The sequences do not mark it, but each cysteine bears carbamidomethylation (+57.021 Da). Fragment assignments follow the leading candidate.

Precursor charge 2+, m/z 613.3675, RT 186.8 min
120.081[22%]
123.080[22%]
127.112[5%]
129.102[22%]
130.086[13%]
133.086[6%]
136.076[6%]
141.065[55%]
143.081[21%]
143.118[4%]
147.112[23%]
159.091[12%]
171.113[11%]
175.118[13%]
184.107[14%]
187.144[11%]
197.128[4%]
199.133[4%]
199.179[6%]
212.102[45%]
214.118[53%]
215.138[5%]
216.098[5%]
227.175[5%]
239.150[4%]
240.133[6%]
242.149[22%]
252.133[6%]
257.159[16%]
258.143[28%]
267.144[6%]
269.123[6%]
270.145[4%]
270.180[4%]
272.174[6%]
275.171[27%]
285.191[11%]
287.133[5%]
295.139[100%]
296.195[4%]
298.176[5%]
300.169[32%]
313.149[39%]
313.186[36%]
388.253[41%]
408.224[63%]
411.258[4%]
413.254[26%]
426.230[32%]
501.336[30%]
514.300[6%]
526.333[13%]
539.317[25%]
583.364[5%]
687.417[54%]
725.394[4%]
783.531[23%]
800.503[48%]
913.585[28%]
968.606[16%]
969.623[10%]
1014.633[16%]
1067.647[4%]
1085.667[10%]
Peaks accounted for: 129.10 y1-H2O, 130.09 y1-NH3, 141.07 b1, 147.11 y1, 159.09 imm W, 184.11 a2, 187.14 internal TL-CO, 197.13 internal TL-H2O, 199.18 internal LL-CO, 212.10 b2, 215.14 internal TL, 227.18 internal LL, 242.15 internal IQ, 257.16 y2-H2O, 258.14 y2-NH3, 272.17 internal LW-CO, 275.17 y2, 295.14 b3-H2O, 300.17 internal LW, 313.15 b3, 388.25 y3, 408.22 b4-H2O, 413.25 internal LLW, 426.23 b4, 501.34 y4, 514.30 internal TLLW, 526.33 internal LLWL, 539.32 b5, 687.42 y5, 725.39 b6, 800.50 y6, 913.59 y7, 1014.63 y8, 1067.65 y9-H2O, 1085.67 y9
Peptide: [Carbamyl]-PATLLWLIQK
Certainty: secure, 99%
Elemental formula: C59H96N14O14; Precursor error: -2.1 ppm; Matched intensity: 73%; Stretches of unproven order: none

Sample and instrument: Sample organism: Homo sapiens. The sample: run type: fraction series; strain: HEK293; material: cells; dose: 1 mg peptide; fraction: 04. The peptides come from proteins digested with trypsin. The fragments were produced by HCD.